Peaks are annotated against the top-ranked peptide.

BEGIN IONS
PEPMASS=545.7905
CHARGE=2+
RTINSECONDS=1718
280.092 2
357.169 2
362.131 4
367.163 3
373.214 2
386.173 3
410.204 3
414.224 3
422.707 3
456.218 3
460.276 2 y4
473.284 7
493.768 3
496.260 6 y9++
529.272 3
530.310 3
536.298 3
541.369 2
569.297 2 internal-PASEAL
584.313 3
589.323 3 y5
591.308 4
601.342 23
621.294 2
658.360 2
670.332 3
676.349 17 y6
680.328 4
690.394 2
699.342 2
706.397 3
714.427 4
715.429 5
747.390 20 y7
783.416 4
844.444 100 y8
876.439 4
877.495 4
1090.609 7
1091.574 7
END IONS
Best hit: VFPASEALEK [almost certain]
Calculated mass: 1089.5706 Da
Precursor error: -3.8 ppm
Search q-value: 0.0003
Source protein: Enoyl-CoA hydratase (CCNA_00996, A0A0H3C8D1)
Species: Caulobacter vibrioides
Measured neutral mass: 1089.566 Da
Order not shown by the fragments: A7-K10

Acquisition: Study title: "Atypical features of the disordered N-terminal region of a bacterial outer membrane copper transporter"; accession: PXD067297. organism=Caulobacter vibrioides NA1000. Conditions of this sample: strain: NA1000; medium: PYE. Protease for the digest: trypsin. MS used: timsTOF Pro.